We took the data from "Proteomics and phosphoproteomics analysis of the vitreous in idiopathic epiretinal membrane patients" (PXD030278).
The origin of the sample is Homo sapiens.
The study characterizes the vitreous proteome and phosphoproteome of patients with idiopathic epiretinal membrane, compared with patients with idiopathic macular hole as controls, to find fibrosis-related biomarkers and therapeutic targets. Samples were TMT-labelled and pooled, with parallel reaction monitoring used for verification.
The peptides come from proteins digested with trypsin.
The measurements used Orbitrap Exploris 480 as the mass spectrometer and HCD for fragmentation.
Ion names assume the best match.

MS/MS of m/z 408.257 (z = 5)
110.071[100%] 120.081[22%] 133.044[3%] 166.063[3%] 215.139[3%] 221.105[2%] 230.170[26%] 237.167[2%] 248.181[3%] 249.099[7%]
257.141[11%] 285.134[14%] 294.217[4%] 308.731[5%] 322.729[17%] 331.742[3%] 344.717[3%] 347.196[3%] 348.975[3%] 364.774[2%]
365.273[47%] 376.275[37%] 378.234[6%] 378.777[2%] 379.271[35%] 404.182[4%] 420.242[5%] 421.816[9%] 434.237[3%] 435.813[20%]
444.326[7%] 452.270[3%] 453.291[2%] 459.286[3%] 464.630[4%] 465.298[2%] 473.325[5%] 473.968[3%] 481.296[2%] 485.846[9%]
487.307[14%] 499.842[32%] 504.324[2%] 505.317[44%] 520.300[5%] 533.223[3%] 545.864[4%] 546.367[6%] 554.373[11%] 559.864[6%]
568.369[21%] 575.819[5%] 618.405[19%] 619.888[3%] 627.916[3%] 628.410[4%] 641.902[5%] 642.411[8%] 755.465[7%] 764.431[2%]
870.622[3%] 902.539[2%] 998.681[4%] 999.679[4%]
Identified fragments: 376.275 -> y1 +K(tmt); 505.317 -> y2 +E; 618.405 -> y3 +I; 755.465 -> y4 +H; 378.234 -> y4^2; 902.539 -> y5 +F; 520.300 -> y6^2 +H; 347.196 -> y6^3; 294.217 -> b1^2 +(tmt)-K(tmt); 322.729 -> b2^2 +G; 379.271 -> b3^2 +I; 870.622 -> b4 +L; 435.813 -> b4^2; 998.681 -> b5 +Q; 499.842 -> b5^2; 568.369 -> b6^2 +H; 641.902 -> b7^2 +F; 473.968 -> b8^3 +H; 487.307 -> y2-H2O; 575.819 -> y7-NH3^2; 559.864 -> b6-NH3^2; 257.141 -> HF-CO internal; 285.134 -> HF internal; 110.071 -> immonium H; 120.081 -> immonium F; 230.170 -> intact tag; 999.679 -> b5 M+1
Sequences that fit:
1. (tmt)-K(tmt)GILQHFHIEK(tmt) - 99%
PTMs: a TMT 6/10/11-plex tag on the N-terminus, a TMT 6/10/11-plex tag on K1 and a TMT 6/10/11-plex tag on K11; Chemical formula: C87[13C]12H160N21[15N]3O21; Calculated mass: 2036.2504 Da; Share of listed intensity explained: 71%; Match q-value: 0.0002; From protein: Chordin-like protein 1 (CHRDL1, Q9BU40); Residues whose order the peaks leave open: none